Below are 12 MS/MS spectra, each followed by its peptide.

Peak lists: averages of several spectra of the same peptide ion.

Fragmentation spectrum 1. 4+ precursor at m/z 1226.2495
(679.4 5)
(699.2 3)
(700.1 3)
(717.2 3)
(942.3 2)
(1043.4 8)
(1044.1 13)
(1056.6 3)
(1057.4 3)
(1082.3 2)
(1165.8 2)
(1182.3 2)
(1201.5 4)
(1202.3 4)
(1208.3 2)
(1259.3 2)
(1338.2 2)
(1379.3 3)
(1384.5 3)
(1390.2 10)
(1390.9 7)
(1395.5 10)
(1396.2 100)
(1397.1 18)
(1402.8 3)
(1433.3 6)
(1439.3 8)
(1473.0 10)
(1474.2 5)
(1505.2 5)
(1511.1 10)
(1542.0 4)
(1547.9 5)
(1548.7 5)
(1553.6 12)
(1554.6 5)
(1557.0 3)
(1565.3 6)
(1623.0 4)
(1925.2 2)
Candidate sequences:
#1 NEENTEPGAESAENADDPNKDASDNSDGQNDENKEDYTIPDEYR	90%
Matched intensity: 29% | Order not shown by the fragments: N1-E3, P7-E13, N14-D16, P18-K20, A22-S23, D24-D36, Y37-I39, P40-R44
Matched peaks: 1473.0 y40+++; 1390.2 y38-H2O+++; 1395.5 y24++; 1511.1 y41+++; 1043.4 y17++ or a10+; 1439.3 y39+++; 1565.3 y27++; 679.4 y5+; 1623.0 y28++; 1056.6 y8+; 699.2 b6-H2O+; 717.2 b6+; 1082.3 y28+++; 1259.3 y21++; 1182.3 y31+++; 1338.2 y23++

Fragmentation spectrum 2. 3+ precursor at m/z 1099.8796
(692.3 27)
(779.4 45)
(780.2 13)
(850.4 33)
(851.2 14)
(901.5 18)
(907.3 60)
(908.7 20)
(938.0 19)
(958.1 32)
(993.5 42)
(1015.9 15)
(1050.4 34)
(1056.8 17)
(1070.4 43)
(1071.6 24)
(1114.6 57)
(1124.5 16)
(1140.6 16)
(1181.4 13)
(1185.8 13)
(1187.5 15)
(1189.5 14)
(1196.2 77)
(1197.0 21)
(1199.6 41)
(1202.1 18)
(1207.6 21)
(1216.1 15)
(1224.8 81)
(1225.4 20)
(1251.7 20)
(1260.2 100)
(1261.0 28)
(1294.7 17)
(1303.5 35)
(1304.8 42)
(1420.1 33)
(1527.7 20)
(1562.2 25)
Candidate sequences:
#1 ILGAHILGPGAGEMVNEAALALEYGASCEDVAR	90%
Matched intensity: 73% | Order not shown by the fragments: I1-E13, M14-L20, C28-E29, D30-A32
Matched peaks: 1260.2 b26++; 1224.8 b25++; 1196.2 b24++; 907.3 y9+; 1114.6 b23++; 779.4 y7+; 1070.4 y10+; 993.5 b21++; 1199.6 y11+; 1303.5 b27++; 1050.4 b22++; 1420.1 b29++; 850.4 y8+; 958.1 b20++; 692.3 y6+; 1562.2 b32++; 1071.6 y10+ 13C; 901.5 b19++ or a10+; 1294.7 b27-H2O++ or y12-H2O+; 1056.8 y20++; 1140.6 y22-H2O++; 1216.1 b25-NH3++ or b25-H2O++; 1181.4 y11-H2O+

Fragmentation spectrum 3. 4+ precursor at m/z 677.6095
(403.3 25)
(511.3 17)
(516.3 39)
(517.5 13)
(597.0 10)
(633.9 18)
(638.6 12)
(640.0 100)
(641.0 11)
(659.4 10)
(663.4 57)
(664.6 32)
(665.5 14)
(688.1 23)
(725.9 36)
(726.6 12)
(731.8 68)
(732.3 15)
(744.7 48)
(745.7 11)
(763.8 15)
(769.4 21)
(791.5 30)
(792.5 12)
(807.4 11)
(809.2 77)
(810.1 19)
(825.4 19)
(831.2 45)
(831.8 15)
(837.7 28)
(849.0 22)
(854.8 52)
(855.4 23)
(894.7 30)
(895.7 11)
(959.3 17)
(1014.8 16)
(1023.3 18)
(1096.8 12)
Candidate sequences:
#1 IQVRLGEHNINVLEGDEQFINAAK	90%
Matched intensity: 48% | Order not shown by the fragments: I1-N9, I10-D16
Matched peaks: 640.0 b17+++; 663.4 y6+; 854.8 b23+++; 831.2 y15++; 516.3 y5+; 664.6 y6+ 13C; 894.7 b16++; 791.5 y7+; 403.3 y4+; 769.4 b20+++; 1023.3 b18++; 959.3 b17++; 792.5 y7+ 13C; 1096.8 b19++; 807.4 b21+++; 597.0 b16+++

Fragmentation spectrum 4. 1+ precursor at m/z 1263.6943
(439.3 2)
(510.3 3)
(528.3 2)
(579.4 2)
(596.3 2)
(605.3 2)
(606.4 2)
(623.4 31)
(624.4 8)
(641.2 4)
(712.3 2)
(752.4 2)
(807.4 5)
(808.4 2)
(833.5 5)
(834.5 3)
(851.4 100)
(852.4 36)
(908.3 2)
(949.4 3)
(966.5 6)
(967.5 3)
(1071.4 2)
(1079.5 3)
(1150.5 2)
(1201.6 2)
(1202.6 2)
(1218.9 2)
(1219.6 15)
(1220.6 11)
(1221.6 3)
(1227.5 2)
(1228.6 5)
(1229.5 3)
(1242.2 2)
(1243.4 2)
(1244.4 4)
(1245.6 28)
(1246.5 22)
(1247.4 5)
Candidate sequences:
#1 LALDVEIATYR	99%
Matched intensity: 62% | Order not shown by the fragments: L1-L3, E6-R11
Matched peaks: 851.4 y7+; 852.4 y7+ 13C; 623.4 y5+ or b6-H2O+; 1245.6 precursor-H2O+; 966.5 y8+; 807.4 b8-H2O+; 967.5 y8+ 13C; 752.4 y6+

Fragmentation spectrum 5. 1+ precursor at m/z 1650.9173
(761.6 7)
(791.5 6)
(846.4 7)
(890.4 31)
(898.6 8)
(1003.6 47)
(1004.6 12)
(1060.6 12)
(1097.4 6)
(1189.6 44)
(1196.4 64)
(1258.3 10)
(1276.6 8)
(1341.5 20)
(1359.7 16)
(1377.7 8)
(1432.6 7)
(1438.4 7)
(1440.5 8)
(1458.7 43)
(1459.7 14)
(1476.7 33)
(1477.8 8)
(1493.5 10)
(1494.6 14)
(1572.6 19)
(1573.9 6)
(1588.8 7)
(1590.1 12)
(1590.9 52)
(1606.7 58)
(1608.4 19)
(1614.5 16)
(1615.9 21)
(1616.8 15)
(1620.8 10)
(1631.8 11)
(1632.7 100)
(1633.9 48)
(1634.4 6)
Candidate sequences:
#1 LVLEVAQHLGESTVR	99%
Matched intensity: 52% | Order not shown by the fragments: L1-E4, A6-H8
Matched peaks: 1632.7 precursor-H2O+; 1196.4 y11+; 1003.6 b9+; 1189.6 b11+; 1458.7 b14-H2O+; 1476.7 b14+; 890.4 b8+; 1359.7 b13-H2O+; 1459.7 b14-H2O+ 13C; 1004.6 b9+ 13C; 1060.6 b10+; 1477.8 b14+ 13C; 1276.6 b12+; 1377.7 b13+; 1097.4 y10+

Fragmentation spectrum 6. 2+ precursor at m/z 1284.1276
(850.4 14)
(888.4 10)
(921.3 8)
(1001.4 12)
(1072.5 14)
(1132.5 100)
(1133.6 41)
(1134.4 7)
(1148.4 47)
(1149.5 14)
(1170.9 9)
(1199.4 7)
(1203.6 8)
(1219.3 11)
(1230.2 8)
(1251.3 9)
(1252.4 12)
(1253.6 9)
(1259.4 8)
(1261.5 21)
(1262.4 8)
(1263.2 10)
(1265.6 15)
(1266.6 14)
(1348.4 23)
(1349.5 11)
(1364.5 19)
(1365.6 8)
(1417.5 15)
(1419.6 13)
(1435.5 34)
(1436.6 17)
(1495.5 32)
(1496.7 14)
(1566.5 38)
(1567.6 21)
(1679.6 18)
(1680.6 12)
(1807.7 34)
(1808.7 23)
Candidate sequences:
#1 LISGEFIGALAM[+15.9949]SEPNAGSDVVSMR	90%
Matched intensity: 71% | Order not shown by the fragments: S3-I7, G8-A9, P15-N16, G18-R25
Matched peaks: 1132.5 y11+; 1133.6 y11+ 13C; 1566.5 y15+; 1807.7 y18+; 1435.5 b14+; 1495.5 y14+; 1808.7 y18+ 13C; 1348.4 y13+; 1567.6 y15+ 13C; 1261.5 y12+; 1679.6 y16+; 1436.6 b14+ 13C; 1417.5 b14-H2O+; 1496.7 y14+ 13C; 850.4 y8+; 1072.5 b11+; 1680.6 y16+ 13C; 1001.4 b10+; 1349.5 y13+ 13C; 888.4 b9+; 1170.9 y23++; 1262.4 y12+ 13C; 921.3 y9+

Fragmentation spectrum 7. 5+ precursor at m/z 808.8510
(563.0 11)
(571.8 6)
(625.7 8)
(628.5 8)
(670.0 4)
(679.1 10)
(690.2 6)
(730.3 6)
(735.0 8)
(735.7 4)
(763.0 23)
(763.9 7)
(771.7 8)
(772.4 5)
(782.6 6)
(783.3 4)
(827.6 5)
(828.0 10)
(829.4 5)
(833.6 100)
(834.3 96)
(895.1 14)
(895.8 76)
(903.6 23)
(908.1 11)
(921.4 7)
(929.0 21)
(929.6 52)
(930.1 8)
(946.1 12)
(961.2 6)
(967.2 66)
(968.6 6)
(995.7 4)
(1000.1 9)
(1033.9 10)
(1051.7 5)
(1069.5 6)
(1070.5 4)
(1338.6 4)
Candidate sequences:
#1 IEVAPGYVITVLTWPGTNPLLHSILLNSHTDVVPVFK	90%
Matched intensity: 53% | Order not shown by the fragments: I1-Y7, P15-L21, H22-I24, L25-K37
Matched peaks: 833.6 y23+++; 895.8 y24+++; 967.2 y26+++; 929.6 y25+++; 903.6 y16++; 1033.9 y28+++; 1000.1 y27+++; 628.5 b12++; 735.0 y13++; 730.3 b7+; 829.4 b8+

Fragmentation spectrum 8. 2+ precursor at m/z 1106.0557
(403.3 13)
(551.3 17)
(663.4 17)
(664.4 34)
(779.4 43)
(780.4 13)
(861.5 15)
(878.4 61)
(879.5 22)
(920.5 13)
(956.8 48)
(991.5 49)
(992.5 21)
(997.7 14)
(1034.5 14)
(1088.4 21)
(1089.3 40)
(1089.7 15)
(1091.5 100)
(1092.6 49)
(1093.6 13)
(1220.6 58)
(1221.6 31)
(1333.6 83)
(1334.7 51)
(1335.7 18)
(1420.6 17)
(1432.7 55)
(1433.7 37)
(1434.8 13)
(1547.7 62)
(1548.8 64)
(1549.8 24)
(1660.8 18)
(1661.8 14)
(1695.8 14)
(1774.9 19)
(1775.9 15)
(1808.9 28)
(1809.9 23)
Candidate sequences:
#1 LGEHNINVLEGDEQFINAAK	99%
Matched intensity: 45% | Order not shown by the fragments: L1-E3, G11-D12, N17-A18, A19-K20
Matched peaks: 1547.7 y14+; 1334.7 y12+; 1092.6 y10+; 956.8 y17++; 1433.7 y13+; 664.4 b6+; 1221.6 y11+; 1808.9 b16+; 1809.9 b16+ 13C; 1774.9 y16+; 1660.8 y15+; 1335.7 y12+ 13C; 551.3 b5+; 663.4 y6+; 1420.6 b13+; 1775.9 y16+ 13C; 1661.8 y15+ 13C; 997.7 b18++; 1695.8 b15+; 1434.8 y13+ 13C; 1093.6 y10+ 13C; 920.5 y8+; 403.3 y4+

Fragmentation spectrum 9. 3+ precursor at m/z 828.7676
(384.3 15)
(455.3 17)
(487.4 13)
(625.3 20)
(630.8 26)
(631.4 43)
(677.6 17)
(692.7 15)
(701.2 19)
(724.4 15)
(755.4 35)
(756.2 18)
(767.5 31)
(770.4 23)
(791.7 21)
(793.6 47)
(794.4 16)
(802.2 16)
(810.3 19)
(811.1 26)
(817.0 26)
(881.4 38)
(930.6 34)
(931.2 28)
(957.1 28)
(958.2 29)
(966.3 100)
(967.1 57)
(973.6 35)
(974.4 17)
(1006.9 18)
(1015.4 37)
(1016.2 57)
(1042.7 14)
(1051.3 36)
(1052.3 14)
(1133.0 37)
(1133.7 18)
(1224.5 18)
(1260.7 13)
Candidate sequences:
#1 GYYAVAVVKASDSSINWNNLKGK	90%
Matched intensity: 54% | Order not shown by the fragments: G1-Y2, V8-K9, A10-D12, S13-I15, N16-K23
Matched peaks: 966.3 y18++; 881.4 y16++; 1015.4 y19++; 1133.0 y21++; 1051.3 y20++; 755.4 y21+++ or b21-H2O+++; 973.6 y8+; 930.6 y17++; 767.5 y14++; 957.1 y18-H2O++; 630.8 y11++; 625.3 b6+; 701.2 y20+++; 1224.5 b12+; 974.4 y8+ 13C; 677.6 y19+++; 455.3 b4+; 724.4 b7+; 384.3 b3+; 1260.7 y11+; 487.4 y8++

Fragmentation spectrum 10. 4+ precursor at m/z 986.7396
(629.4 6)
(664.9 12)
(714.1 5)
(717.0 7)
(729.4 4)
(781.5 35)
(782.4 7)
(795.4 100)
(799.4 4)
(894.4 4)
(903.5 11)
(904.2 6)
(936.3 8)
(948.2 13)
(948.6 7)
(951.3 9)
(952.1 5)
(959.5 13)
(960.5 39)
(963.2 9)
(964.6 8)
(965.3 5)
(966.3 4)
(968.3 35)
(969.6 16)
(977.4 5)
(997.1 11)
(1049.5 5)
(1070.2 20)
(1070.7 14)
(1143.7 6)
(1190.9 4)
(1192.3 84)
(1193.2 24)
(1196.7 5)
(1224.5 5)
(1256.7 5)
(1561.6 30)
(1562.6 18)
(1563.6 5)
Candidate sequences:
#1 NC[+57.0215]VIELNFGQKEEPFFPPPEEFVFIHAVPVEER	90%
Matched intensity: 74% | Order not shown by the fragments: N1-V3, I4-L6, N7-E12, P18-V23, A27-V28, P29-R33
Matched peaks: 795.4 y20+++; 1192.3 y20++; 960.5 y24-H2O+++; 968.3 b16-H2O++ or b16-NH3++; 781.5 b13++; 1561.6 b13+; 1070.2 y18++; 1562.6 b13+ 13C; 948.2 y16++; 664.9 y17+++; 903.5 b15++; 936.3 y8+; 717.0 b12++; 629.4 y5+; 1143.7 y19++; 1256.7 y21++; 1196.7 y10+; 1049.5 y9+; 799.4 y7+; 1190.9 y30+++; 729.4 b6+

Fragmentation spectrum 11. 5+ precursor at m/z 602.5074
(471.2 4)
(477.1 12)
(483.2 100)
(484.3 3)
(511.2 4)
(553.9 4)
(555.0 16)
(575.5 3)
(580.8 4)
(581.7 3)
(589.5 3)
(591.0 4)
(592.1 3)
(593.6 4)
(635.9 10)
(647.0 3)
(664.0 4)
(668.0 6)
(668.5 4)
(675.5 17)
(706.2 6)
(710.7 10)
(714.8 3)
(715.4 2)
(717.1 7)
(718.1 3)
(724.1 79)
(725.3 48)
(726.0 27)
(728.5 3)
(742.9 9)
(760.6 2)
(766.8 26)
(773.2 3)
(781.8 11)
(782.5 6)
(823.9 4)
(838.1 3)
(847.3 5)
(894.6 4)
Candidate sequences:
#1 IIHRDMKPDNILLDEHAPEM[+15.9949]FSSRK	90%
Matched intensity: 44% | Order not shown by the fragments: I1-K7, P8-L12, L13-K25
Matched peaks: 483.2 b12+++; 724.1 b12++; 477.1 y4+ or b12-H2O+++; 781.8 y13++; 894.6 b7+

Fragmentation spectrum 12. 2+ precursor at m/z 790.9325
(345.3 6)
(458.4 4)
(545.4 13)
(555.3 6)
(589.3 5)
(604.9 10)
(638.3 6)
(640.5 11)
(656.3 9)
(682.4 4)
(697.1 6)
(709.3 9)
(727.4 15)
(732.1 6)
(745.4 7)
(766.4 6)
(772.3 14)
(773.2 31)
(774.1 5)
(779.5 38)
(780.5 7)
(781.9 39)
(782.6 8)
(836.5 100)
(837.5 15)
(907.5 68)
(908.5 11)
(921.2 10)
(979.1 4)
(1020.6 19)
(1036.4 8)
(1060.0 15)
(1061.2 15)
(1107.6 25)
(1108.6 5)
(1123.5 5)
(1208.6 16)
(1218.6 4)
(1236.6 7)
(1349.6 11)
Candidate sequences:
#1 MGLATSLAGPHSILGR	99%
Matched intensity: 77% | Order not shown by the fragments: M1-G2, G15-R16
Matched peaks: 836.5 y8+; 907.5 y9+; 781.9 precursor-H2O++; 779.5 y7+; 1107.6 y11+; 1020.6 y10+; 1208.6 y12+; 837.5 y8+ 13C; 727.4 b8-H2O+; 545.4 y5+; 640.5 y13++; 1349.6 b14+; 908.5 y9+ 13C; 604.9 y12++; 656.3 b7-H2O+; 1036.4 b11+; 780.5 y7+ 13C; 745.4 b8+; 1236.6 b13+; 345.3 y3+; 697.1 y14++; 1108.6 y11+ 13C; 1123.5 b12+; 682.4 y6+; 458.4 y4+; 1218.6 b13-H2O+

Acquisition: The sample is from Rattus norvegicus. Peptides were fragmented with CID. Fragment masses are of low resolution, good to about 0.5 m/z.